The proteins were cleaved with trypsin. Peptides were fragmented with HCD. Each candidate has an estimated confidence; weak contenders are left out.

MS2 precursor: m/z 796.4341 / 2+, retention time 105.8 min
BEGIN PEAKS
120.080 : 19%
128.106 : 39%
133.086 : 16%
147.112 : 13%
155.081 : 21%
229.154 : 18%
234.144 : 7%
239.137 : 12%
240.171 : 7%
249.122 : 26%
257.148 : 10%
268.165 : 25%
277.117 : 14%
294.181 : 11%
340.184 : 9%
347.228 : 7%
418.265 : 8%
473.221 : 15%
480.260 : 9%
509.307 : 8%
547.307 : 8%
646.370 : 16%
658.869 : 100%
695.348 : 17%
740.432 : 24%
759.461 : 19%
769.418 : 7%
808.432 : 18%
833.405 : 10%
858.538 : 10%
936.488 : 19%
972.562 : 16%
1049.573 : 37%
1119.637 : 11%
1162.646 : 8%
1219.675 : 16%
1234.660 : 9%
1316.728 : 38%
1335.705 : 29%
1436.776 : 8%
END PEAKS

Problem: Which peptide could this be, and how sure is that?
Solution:
* (ac)-LTTDFNVIVEALSK, high, 99%

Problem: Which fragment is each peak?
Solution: 128.106 = a1, 1335.705 = y12, 759.461 = y7, 120.080 = F immonium, 229.154 = a2, 972.562 = y9, 646.370 = y6, 473.221 = b4, 147.112 = y1, 239.137 = b2-18, 1119.637 = y10, 833.405 = b7, 858.538 = y8, 257.148 = b2, 1234.660 = y11, 340.184 = b3-18, 547.307 = y5, 1436.776 = y13, 418.265 = y4, 234.144 = y2, 347.228 = y3

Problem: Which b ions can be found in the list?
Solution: b2, b4 and b7.

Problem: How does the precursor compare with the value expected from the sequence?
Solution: +2.0 ppm, based on a calculated m/z of 796.4325.

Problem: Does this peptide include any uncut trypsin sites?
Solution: No.